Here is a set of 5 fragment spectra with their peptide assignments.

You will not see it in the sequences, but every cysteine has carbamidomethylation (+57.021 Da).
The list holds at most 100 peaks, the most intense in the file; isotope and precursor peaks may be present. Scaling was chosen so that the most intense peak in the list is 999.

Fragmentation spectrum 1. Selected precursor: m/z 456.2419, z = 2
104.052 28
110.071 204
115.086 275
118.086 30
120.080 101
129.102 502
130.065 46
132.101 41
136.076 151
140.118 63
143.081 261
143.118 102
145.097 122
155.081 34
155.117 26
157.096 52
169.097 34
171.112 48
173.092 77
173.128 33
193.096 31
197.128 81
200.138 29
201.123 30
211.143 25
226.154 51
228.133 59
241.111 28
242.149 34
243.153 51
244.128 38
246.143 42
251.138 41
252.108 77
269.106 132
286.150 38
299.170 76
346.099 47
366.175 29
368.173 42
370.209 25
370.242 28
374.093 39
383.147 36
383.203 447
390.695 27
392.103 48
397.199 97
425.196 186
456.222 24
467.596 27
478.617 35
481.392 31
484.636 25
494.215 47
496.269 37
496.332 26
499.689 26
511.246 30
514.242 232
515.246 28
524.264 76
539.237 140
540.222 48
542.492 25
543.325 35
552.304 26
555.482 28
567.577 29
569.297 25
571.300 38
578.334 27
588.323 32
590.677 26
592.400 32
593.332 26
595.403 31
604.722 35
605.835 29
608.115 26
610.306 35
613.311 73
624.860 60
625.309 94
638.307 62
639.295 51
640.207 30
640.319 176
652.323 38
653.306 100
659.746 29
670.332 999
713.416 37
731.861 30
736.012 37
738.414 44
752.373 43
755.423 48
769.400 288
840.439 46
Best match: AAVGVMHNL
ID confidence: 99%
Modified residues: none
Fragment matches: 132.101 y_1+; 246.143 y_2+; 383.203 y_3+; 514.242 y_4+; 613.311 y_5+; 670.332 y_6+; 769.400 y_7+; 840.439 y_8+; 143.081 b_2+; 242.149 b_3+; 299.170 b_4+; 390.695 b_8++; 228.133 y_2-H2O+; 366.175 y_3-NH3+; 653.306 y_6-NH3+; 752.373 y_7-NH3+; 115.086 a_2+; 129.102 int. VG-CO; 143.118 int. AV-CO; 157.096 int. VG; 171.112 int. AV; 241.111 int. MH-CO; 252.108 int. HN; 269.106 int. MH; 368.173 int. VMH; 383.147 int. MHN; 425.196 int. GVMH; 104.052 immonium M; 110.071 immonium H; 515.246 y_4+ isotope

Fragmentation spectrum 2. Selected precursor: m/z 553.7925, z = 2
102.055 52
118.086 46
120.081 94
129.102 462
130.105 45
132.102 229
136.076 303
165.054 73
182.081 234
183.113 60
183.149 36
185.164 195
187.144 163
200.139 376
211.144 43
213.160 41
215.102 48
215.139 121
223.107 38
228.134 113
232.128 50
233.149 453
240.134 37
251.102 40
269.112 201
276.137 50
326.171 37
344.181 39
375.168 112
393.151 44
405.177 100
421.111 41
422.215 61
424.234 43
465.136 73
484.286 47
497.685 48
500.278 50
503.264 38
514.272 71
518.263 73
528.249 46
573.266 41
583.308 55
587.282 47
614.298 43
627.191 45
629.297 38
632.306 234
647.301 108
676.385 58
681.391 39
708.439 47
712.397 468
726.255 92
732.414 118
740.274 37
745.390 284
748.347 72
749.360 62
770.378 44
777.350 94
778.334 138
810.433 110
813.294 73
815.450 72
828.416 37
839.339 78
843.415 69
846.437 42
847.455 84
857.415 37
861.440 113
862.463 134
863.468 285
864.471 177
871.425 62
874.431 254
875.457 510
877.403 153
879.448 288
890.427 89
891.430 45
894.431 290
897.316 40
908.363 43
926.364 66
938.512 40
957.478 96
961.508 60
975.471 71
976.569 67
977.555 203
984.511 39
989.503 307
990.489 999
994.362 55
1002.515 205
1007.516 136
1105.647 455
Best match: NLM(+15.99)KEIETL
ID confidence: 99%
Modified residues: oxidation on M3
Fragment matches: 132.102 y_1+; 233.149 y_2+; 732.414 y_6+; 879.448 y_7+; 228.134 b_2+; 375.168 b_3+; 503.264 b_4+; 632.306 b_5+; 745.390 b_6+; 874.431 b_7+; 975.471 b_8+; 215.139 y_2-H2O+; 344.181 y_3-H2O+; 815.450 y_7-CH4SO+; 861.440 y_7-H2O+; 614.298 b_5-H2O+; 681.391 b_6-CH4SO+; 810.433 b_7-CH4SO+; 957.478 b_8-H2O+; 200.139 a_2+; 846.437 a_7+; 405.177 int. M(+15.99)KE; 518.263 int. LM(+15.99)KE; 102.055 immonium E

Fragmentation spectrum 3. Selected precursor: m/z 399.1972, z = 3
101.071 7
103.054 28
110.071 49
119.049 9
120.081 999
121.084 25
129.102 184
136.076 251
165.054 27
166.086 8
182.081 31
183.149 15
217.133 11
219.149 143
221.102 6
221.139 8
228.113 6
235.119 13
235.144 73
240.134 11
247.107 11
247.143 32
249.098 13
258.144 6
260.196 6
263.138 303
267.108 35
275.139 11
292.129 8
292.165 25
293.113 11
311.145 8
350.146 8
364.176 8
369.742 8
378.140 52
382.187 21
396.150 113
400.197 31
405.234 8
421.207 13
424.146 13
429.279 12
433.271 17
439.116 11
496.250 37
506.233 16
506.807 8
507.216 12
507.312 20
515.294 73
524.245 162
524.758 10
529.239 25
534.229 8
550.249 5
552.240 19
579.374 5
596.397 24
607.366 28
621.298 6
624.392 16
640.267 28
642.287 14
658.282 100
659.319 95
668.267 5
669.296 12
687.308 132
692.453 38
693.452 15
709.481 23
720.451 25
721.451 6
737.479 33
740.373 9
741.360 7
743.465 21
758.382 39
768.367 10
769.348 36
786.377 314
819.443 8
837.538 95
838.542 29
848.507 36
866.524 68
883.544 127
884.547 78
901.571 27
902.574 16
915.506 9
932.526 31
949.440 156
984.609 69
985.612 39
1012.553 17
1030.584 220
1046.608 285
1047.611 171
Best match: FVYKEEHPF
ID confidence: 99%
Modified residues: none
Fragment matches: 166.086 y_1+; 263.138 y_2+; 529.239 y_4+; 658.282 y_5+; 786.377 y_6+; 949.440 y_7+; 524.758 y_8++; 247.143 b_2+; 382.187 y_3-H2O+; 640.267 y_5-H2O+; 768.367 y_6-H2O+; 769.348 y_6-NH3+; 219.149 a_2+; 235.119 int. HP; 240.134 int. KE-H2O; 249.098 int. EH-H2O; 258.144 int. KE; 267.108 int. EH; 292.165 int. YK; 378.140 int. EEH-H2O; 396.150 int. EEH; 421.207 int. YKE; 524.245 int. KEEH; 550.249 int. YKEE; 110.071 immonium H; 120.081 immonium F; 136.076 immonium Y; 121.084 immonium F isotope

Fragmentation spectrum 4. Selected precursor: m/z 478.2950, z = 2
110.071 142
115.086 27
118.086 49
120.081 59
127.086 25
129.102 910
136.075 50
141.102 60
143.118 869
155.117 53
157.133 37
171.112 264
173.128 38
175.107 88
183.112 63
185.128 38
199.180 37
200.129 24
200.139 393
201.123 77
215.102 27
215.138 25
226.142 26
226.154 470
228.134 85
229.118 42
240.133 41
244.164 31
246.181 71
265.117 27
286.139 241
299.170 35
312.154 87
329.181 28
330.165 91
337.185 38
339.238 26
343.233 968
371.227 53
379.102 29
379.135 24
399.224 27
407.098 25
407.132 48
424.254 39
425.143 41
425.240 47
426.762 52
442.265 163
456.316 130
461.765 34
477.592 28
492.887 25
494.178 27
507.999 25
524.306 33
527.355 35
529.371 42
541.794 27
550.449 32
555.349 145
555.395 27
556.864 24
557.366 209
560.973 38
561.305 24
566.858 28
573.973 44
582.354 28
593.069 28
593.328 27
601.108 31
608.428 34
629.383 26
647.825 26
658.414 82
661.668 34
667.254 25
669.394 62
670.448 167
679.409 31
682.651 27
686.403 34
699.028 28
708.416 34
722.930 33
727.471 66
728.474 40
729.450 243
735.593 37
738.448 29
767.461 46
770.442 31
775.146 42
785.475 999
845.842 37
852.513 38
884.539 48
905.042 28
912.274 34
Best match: AVDLTLPKV
ID confidence: 99%
Modified residues: none
Fragment matches: 118.086 y_1+; 246.181 y_2+; 343.233 y_3+; 456.316 y_4+; 557.366 y_5+; 670.448 y_6+; 785.475 y_7+; 884.539 y_8+; 171.112 b_2+; 286.139 b_3+; 399.224 b_4+; 767.461 y_7-H2O+; 143.118 a_2+; 371.227 a_4+; 201.123 int. DL-CO; 215.102 int. VD; 215.138 int. LT; 226.154 int. PK; 229.118 int. DL; 312.154 int. DLT-H2O; 330.165 int. DLT; 339.238 int. LPK

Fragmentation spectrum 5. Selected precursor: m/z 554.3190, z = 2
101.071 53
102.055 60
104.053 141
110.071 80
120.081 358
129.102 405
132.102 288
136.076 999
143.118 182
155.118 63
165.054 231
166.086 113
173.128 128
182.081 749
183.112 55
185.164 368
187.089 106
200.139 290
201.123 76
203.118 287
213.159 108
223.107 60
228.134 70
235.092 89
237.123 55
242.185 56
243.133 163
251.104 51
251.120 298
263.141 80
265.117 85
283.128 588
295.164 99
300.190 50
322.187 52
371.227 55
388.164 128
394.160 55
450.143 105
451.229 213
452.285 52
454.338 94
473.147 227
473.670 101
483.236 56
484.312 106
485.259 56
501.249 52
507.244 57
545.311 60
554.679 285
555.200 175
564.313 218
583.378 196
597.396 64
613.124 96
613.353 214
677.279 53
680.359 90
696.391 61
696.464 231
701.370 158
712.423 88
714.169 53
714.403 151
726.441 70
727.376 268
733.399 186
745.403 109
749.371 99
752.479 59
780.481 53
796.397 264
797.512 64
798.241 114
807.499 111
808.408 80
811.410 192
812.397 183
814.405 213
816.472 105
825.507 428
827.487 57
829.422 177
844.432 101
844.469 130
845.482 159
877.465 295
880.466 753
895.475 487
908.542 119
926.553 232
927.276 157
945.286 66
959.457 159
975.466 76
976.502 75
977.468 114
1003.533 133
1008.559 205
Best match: VLKIELETY
ID confidence: 99%
Modified residues: none
Fragment matches: 182.081 y_1+; 283.128 y_2+; 895.475 y_7+; 1008.559 y_8+; 213.159 b_2+; 454.338 b_4+; 583.378 b_5+; 696.464 b_6+; 825.507 b_7+; 926.553 b_8+; 265.117 y_2-H2O+; 394.160 y_3-H2O+; 507.244 y_4-H2O+; 749.371 y_6-H2O+; 877.465 y_7-H2O+; 807.499 b_7-H2O+; 908.542 b_8-H2O+; 185.164 a_2+; 797.512 a_7+; 545.311 precursor-H2O++; 371.227 int. KIE; 484.312 int. LKIE; 485.259 int. IELE; 102.055 immonium E; 136.076 immonium Y

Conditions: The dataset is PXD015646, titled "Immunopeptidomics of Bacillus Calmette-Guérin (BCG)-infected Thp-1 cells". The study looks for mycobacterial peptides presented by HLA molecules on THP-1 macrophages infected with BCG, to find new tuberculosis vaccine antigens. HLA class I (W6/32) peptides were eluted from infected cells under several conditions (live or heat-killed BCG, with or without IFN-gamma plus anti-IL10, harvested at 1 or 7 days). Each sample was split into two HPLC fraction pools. No protease was added before measurement. These spectra were measured on Orbitrap Fusion Lumos.